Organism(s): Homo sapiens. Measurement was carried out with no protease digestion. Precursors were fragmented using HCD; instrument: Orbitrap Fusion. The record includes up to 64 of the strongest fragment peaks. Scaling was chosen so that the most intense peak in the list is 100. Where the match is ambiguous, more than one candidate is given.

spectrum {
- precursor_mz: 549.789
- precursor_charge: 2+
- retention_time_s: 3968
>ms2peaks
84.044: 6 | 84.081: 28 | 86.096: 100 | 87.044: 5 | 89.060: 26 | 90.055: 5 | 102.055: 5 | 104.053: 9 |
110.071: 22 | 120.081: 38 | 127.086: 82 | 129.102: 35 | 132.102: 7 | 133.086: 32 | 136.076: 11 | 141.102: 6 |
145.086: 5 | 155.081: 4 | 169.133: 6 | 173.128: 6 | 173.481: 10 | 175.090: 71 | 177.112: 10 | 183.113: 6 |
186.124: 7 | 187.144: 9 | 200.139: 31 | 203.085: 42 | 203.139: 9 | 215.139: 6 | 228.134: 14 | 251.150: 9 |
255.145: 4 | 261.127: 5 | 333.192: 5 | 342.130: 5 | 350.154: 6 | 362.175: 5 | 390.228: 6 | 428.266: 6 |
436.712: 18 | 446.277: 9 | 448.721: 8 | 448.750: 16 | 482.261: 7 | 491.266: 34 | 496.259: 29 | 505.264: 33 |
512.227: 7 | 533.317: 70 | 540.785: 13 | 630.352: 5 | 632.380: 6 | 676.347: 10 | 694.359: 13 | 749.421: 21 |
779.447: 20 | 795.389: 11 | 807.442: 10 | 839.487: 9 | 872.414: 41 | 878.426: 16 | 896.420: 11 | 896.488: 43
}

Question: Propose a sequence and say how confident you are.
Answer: AMFGKLM[+15.9949]TIA
Conf.: very strong

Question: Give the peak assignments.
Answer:
ion	m/z
imm K-NH3	84.081
imm L/I	86.096
y1+	90.055
imm M	104.053
imm F	120.081
a2+	175.090
int. GK	186.124
int. TI-CO	187.144
b2+	203.085
y2+	203.139
int. TI	215.139
int. LM[+15.9949]	261.127
int. FGK	333.192
b3+	350.154
int. LM[+15.9949]T	362.175
int. FGKL	446.277
b8++	448.721
y8++	448.750
b9-H2O++	496.259
b9++	505.264
prec-H2O++	540.785
y7+	749.421
b7+	795.389
b8-H2O+	878.426
y8+	896.488

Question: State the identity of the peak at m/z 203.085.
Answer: At m/z 203.085 the ion is b2+, which denotes the first 2 residues (AM), charge 1+.

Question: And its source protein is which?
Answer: Sister chromatid cohesion protein PDS5 homolog A (PDS5A, Q29RF7), residues 534 to 543.